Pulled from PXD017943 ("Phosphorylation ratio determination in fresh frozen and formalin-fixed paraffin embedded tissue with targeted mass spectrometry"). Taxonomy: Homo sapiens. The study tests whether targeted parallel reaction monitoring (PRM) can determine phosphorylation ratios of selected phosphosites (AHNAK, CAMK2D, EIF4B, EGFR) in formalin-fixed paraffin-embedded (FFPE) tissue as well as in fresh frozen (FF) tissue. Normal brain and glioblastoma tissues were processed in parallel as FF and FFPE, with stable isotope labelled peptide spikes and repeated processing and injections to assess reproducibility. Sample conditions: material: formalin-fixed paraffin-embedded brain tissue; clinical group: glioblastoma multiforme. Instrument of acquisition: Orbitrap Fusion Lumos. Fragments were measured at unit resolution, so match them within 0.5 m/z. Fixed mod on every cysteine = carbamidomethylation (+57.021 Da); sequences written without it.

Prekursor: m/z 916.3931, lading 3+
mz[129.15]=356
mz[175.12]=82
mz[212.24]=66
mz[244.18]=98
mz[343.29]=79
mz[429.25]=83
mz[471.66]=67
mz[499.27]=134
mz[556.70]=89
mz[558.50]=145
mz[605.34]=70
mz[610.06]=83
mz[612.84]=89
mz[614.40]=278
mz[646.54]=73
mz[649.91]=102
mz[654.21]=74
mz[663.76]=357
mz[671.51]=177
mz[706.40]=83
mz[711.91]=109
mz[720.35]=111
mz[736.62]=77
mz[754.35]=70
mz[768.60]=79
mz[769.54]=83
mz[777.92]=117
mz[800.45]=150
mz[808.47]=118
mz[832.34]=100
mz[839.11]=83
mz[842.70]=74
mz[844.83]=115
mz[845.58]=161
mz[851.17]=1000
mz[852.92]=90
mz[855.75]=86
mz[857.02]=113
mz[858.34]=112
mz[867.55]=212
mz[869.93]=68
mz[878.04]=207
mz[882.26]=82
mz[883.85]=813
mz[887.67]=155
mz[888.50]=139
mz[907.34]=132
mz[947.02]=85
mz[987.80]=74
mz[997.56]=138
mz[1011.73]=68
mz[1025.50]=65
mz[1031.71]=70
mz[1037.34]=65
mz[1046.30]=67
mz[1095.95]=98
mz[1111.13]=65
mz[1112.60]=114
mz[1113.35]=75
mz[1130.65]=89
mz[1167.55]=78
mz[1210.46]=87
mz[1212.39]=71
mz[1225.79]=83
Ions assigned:
- 175.12: y1 +R
- 769.54: y6
- 1095.95: y18^2
- 429.25: b4
- 1025.50: b9
- 1112.60: b10 +S
- 556.70: b10^2
- 614.40: b11^2 +D
- 720.35: b13^2 +VI
- 777.92: b14^2 +D
- 244.18: y2-H3PO4
- 343.29: y3-H3PO4
- 671.51: y6-H3PO4
- 800.45: y7-H3PO4
- 1111.13: y19-H3PO4^2
- 1225.79: y21-H3PO4^2
- 605.34: b11-H2O^2
- 558.50: b5 or y5-H3PO4
- 663.76: b12^2 or y16^3
- 997.56: b18-H3PO4^2 or a9
- 883.85: prec-H3PO4^3
First choice: KANDESNEHSDVIDS(ph)QELSKVS(ph)R, probability 0.90; alternatively KANDESNEHSDVIDS(ph)QELS(ph)KVSR, probability 0.10
Mods: phosphorylation on S15 and phosphorylation on S22 | Elemental formula: C104H173N33O50P2 | Calculated monoisotopic mass: 2746.1484 Da | Mass error: +3.3 ppm | Matched intensity: 38% | Cleavages seen: 9 of 22 | Measured neutral mass: 2746.157 Da